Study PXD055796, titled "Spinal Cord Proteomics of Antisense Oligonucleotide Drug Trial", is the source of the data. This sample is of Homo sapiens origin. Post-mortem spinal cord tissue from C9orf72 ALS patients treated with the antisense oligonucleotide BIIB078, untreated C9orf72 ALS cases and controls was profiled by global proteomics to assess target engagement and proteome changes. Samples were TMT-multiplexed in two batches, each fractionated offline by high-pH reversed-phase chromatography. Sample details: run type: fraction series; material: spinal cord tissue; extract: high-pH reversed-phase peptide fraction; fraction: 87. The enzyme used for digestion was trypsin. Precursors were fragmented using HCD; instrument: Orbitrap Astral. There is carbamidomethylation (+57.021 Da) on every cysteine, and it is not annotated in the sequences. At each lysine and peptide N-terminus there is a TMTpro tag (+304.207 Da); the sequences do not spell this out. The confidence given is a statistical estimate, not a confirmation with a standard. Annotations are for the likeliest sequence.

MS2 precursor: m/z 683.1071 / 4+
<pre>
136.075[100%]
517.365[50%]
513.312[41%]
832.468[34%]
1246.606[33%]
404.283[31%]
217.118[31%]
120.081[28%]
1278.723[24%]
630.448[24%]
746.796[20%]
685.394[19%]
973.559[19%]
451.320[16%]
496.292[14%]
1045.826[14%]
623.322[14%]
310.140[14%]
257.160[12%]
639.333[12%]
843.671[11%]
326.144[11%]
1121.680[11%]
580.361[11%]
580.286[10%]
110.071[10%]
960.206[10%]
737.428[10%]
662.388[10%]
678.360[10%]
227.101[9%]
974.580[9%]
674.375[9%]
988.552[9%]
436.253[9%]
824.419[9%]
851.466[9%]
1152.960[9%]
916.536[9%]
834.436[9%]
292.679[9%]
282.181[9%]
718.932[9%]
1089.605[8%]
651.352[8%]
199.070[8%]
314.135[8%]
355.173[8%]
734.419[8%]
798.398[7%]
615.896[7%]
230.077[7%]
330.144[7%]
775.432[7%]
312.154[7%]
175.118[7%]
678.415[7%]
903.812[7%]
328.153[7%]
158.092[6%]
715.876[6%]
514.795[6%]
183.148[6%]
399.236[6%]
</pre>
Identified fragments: 175.118 y1; 513.312 y5; 257.160 y5++; 292.679 y6++; 685.394 y7; 832.468 y8; 988.552 y10; 1089.605 y11; 404.283 b1; 517.365 b2; 630.448 b3; 916.536 b6; 973.559 b7; 158.092 y1-NH3; 399.236 y4-NH3; 496.292 y5-NH3; 227.101 int. PE; 230.077 int. ND; 282.181 int. APL; 120.081 immonium F; 136.075 immonium Y
Proposed peptide: VLLNDGGYYDPETGVFTAPLAGR
Confidence in the match: confident
Modifications: only the fixed ones | Calculated monoisotopic mass: 2728.4033 Da | Mass error: -1.5 ppm | Matched intensity: 49% | Cleavages seen: 12 of 22 | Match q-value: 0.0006 | Protein match: EMILIN-1 (EMILIN1, Q9Y6C2) | Residues: 892-914